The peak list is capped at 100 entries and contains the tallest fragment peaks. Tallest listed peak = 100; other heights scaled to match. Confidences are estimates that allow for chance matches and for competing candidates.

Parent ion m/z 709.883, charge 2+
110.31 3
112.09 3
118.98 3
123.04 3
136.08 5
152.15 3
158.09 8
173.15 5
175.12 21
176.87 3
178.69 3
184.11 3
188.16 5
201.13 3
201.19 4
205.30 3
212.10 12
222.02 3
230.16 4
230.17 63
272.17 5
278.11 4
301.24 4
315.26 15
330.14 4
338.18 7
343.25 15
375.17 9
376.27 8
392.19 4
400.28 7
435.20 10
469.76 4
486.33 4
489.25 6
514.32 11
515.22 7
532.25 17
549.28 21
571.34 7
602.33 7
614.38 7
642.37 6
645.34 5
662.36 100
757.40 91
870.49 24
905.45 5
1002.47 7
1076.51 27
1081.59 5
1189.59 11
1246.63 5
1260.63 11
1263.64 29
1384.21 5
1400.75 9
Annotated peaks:
m/z 175.12: y1 +R
m/z 338.18: y2 +Y
m/z 549.28: y4 +PN
m/z 662.36: y5 +L
m/z 905.45: y8 +GAD
m/z 1076.51: y10 +GN
m/z 343.25: b1 +(tmt)-L
m/z 400.28: b2 +G
m/z 514.32: b3 +N
m/z 571.34: b4 +G
m/z 642.37: b5 +A
m/z 757.40: b6 +D
m/z 870.49: b7 +L
m/z 1081.59: b9 +PN
m/z 158.09: y1-NH3
m/z 435.20: y3-NH3
m/z 532.25: y4-NH3
m/z 645.34: y5-NH3
m/z 1002.47: y9-NH3
m/z 315.26: a1
m/z 486.33: a3
m/z 614.38: a5
m/z 184.11: int. PN-CO
m/z 212.10: int. PN
m/z 278.11: int. NY
m/z 375.17: int. PNY
m/z 112.09: R-NH3 immonium
m/z 136.08: Y immonium
m/z 230.17: tag ion
Peptide: (tmt)-LGNGADLPNYR [0.99]
Modifications: a TMT 6/10/11-plex tag on the N-terminus; Monoisotopic mass: 1417.7517 Da; Matched intensity: 76%; Protein: Nuclear migration protein nudC (NUDC, A0A8C0PXV1); Species: Canis lupus; Precursor neutral mass: 1417.751 Da; Order not shown by the fragments: P8-N9

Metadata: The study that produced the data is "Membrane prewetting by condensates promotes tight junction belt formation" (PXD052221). Sample from Canis lupus familiaris. The sample: strain: MDCK-II. The protease here was trypsin. Note that the instrument was Orbitrap Fusion Lumos.